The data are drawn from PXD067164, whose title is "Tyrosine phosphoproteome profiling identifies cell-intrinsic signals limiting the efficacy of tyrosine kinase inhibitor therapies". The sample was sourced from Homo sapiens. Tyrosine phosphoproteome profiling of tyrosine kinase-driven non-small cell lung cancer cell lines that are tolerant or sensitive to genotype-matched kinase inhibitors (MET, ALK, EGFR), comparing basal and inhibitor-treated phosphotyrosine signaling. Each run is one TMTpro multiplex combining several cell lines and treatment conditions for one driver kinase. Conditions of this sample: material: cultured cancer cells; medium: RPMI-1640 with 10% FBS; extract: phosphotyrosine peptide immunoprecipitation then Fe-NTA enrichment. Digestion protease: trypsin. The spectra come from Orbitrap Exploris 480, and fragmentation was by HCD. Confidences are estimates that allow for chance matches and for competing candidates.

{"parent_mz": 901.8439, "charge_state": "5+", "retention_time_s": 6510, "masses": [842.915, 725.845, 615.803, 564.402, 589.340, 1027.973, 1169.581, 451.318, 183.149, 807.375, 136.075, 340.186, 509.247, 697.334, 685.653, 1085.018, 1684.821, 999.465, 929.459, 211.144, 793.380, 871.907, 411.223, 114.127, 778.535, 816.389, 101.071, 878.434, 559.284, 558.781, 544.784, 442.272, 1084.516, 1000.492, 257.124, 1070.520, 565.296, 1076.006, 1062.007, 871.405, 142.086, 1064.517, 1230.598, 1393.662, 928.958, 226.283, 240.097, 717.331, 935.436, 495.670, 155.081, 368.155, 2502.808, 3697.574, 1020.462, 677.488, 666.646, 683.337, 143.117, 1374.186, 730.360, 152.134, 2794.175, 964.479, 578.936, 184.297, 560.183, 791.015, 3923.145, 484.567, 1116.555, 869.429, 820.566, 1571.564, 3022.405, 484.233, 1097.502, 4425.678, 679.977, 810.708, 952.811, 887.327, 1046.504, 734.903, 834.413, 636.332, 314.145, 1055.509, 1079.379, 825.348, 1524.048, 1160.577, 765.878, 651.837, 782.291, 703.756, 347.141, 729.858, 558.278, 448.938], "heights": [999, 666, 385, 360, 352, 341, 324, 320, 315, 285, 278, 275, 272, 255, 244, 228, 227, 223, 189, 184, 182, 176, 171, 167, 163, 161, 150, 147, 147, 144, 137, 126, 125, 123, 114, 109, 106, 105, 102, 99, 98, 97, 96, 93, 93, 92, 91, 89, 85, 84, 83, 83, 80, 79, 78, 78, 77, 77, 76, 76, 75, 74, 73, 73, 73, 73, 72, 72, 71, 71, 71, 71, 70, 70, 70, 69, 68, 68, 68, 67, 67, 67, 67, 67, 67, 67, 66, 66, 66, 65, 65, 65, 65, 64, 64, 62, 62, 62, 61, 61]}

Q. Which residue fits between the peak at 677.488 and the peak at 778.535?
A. Peak-to-peak difference 101.047; matches threonine (T), residue mass 101.048.

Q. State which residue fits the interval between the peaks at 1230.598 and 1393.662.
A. The gap amounts to 163.064; the matching residue is tyrosine (Y) at residue mass 163.063.

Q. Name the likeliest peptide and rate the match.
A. {"[TMTpro]-HFPC[Carbamidomethyl]GNVNYGYQQQGLPLEAATAPGAGHY[Phospho]EDTILK[TMTpro]": "confident"}

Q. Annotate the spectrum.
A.
- y12++, 842.915
- b10++, 725.845
- b8++, 615.803
- y2, 564.402
- b2, 589.340
- b15++, 1027.973
- y19++, 1169.581
- y1, 451.318
- internal-LP-CO, 183.149
- b11++, 807.375
- immonium Y, 136.075
- internal-PLE, 340.186
- b6++, 509.247
- b9++, 697.334
- b16++ isotope, 1085.018
- y12, 1684.821
- b14++, 999.465
- y14++ isotope, 929.459
- internal-LP, 211.144
- b12++ isotope, 871.907
- internal-PLEA, 411.223
- y4, 778.535
- immonium Q, 101.071
- y13++, 878.434
- b7++ isotope, 559.284
- b7++, 558.781
- b1, 442.272
- b16++, 1084.516
- internal-QQ, 257.124
- b16-NH3++, 1076.006
- b12++, 871.405
- y17++, 1064.517
- b8, 1230.598
- b9, 1393.662
- y14++, 928.958
- b10-NH3++, 717.331
- b13++, 935.436
- internal-PG, 155.081
- y3, 677.488
- y23-NH3++, 1374.186
- y9++, 730.360
- y15++, 964.479
- b7, 1116.555
- y13-H2O++, 869.429
- internal-QQG, 314.145
- y17-H2O++, 1055.509
- y19-H2O++, 1160.577
- y10++, 765.878

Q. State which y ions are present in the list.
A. y1, y2, y3, y4, y9, y10, y12, y13, y14, y15, y17 and y19.